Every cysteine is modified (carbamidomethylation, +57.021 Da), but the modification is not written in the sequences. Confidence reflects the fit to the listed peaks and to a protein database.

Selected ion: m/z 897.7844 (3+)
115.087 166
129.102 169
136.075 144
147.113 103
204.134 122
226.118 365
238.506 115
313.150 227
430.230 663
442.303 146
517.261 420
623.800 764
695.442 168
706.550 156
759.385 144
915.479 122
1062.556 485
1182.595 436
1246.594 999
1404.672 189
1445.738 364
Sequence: KITVGPVGYM[Oxidation]PQSAPSM[Oxidation]GVELSPEGK (90%)
Modified residues: oxidation on M10 and oxidation on M17
Chemical formula: C117H191N29O39S2
Share of listed intensity explained: 93%
Bonds covered: 11 of 25
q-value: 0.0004
Observed mass: 2690.331 Da
Explained peaks:
y1-H2O	129.102
immonium Y	136.075
y1	147.113
y2	204.134
int. PQ	226.118
int. PQS	313.150
y4	430.230
b4	442.303
y5	517.261
y12²⁺	623.800
b7	695.442
y7	759.385
y9	915.479
b10	1062.556
y12-CH4SO	1182.595
y12	1246.594
y14	1404.672
b14	1445.738

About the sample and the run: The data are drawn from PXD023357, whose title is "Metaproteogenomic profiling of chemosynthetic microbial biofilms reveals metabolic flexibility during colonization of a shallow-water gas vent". Sample conditions: organism: microbial mat metagenome (Epsilon- and Gammaproteobacteria); material: filamentous microbial biofilm; setting: shallow-water marine gas vent, about 3 m depth; extract: total protein, Laemmli buffer and urea, in-gel trypsin digest; method: label-free nanoLC-MS/MS, C18, Q Exactive HF, data-dependent acquisition. Proteolytic enzyme: trypsin.